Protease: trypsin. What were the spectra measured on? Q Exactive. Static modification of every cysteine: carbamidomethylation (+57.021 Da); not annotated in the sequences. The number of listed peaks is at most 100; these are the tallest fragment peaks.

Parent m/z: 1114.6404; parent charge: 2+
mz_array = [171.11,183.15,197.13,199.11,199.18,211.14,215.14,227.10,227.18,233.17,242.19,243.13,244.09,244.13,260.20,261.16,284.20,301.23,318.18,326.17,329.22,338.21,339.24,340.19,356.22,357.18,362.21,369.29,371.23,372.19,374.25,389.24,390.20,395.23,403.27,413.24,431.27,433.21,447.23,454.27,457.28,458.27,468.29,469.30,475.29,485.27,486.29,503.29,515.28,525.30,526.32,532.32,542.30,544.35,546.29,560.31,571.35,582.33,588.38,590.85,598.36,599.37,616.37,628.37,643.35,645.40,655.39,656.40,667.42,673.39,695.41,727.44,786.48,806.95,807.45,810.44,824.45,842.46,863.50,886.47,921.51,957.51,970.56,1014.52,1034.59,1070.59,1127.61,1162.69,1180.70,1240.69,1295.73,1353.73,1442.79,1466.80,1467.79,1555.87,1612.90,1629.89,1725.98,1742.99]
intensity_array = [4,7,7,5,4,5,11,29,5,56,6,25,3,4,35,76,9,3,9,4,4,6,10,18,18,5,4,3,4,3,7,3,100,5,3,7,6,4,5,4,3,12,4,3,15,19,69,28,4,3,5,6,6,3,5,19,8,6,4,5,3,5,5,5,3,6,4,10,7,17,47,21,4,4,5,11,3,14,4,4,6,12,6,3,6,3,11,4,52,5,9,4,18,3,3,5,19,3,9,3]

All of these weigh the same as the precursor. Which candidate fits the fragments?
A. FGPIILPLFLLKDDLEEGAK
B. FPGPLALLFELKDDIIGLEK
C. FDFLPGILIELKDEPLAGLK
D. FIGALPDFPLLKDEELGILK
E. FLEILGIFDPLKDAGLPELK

E; FLEILGIFDPLKDAGLPELK.

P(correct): 99%
Marked peaks: {"171.11": "int(LG)", "183.15": "int(PL-CO)", "199.11": "int(PE-CO)", "199.18": "int(IL-CO)", "211.14": "int(PL)", "215.14": "int(LE-CO)", "227.10": "int(PE)", "227.18": "int(IL)", "233.17": "a2+", "242.19": "y2-H2O+", "243.13": "int(LE)", "244.09": "int(DAG)", "260.20": "y2+", "261.16": "b2+", "284.20": "int(ILG)", "318.18": "int(GIF)", "326.17": "int(DPL)", "338.21": "int(LEI-H2O)", "339.24": "int(PLK)", "340.19": "int(LPE)", "356.22": "int(LEI)", "357.18": "int(DAGL)", "362.21": "a3+", "371.23": "y3-H2O+", "372.19": "b3-H2O+", "389.24": "y3+", "390.20": "b3+", "413.24": "int(EILG)", "431.27": "int(LGIF)", "433.21": "int(GIFD)", "454.27": "int(DPLK)", "468.29": "y4-H2O+", "469.30": "int(LEIL)", "475.29": "a4+", "485.27": "b4-H2O+", "486.29": "y4+", "503.29": "b4+", "525.30": "int(PLKDA)", "582.33": "int(PLKDAG)", "588.38": "a5+", "590.85": "y11++", "598.36": "b5-H2O+", "599.37": "y5+", "616.37": "b5+", "645.40": "a6+", "655.39": "b6-H2O+", "656.40": "y6+", "673.39": "b6+", "727.44": "y7+", "786.48": "b7+", "806.95": "y15++", "807.45": "y15++ 13C", "824.45": "y8-H2O+", "842.46": "y8+", "863.50": "y16++", "970.56": "y9+", "1127.61": "b10-H2O+", "1162.69": "y11-H2O+", "1180.70": "y11+", "1240.69": "b11-H2O+", "1295.73": "y12+", "1442.79": "y13+", "1555.87": "y14+", "1612.90": "y15+", "1629.89": "b15+", "1725.98": "y16+", "1742.99": "b16+"}